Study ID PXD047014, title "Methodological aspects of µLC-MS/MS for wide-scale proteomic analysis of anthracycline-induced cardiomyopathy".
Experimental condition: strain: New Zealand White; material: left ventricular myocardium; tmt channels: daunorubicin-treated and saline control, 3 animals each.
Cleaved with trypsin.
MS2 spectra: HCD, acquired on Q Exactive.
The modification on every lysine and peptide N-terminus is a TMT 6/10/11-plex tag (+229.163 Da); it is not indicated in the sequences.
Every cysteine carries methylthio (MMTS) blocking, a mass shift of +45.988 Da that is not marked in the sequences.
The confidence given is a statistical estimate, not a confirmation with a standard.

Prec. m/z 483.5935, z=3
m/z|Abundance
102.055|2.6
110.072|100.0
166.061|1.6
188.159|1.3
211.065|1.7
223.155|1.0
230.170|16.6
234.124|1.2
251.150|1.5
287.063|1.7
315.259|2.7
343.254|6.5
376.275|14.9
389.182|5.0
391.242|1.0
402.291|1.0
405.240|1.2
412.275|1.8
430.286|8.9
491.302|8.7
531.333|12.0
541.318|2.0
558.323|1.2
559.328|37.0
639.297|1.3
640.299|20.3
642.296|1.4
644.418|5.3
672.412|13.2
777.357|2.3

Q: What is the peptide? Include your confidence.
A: LSELHCDK
Estimated confidence: 0.99

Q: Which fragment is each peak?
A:
102.055	immonium E
110.072	immonium H
223.155	LH-CO internal
230.170	whole tag
251.150	LH internal
287.063	HC internal
315.259	a1
343.254	b1
376.275	y1
389.182	y4²⁺
402.291	a2
405.240	b5²⁺
412.275	b2-H2O
430.286	b2
491.302	y2
531.333	a3
541.318	b3-H2O
559.328	b3
640.299	y3
644.418	a4
672.412	b4
777.357	y4

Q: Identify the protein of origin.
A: Hemoglobin subunit beta-1/2 (HBB1, P02057), residues 89 to 96 (not unique: other genes encoding it, 11).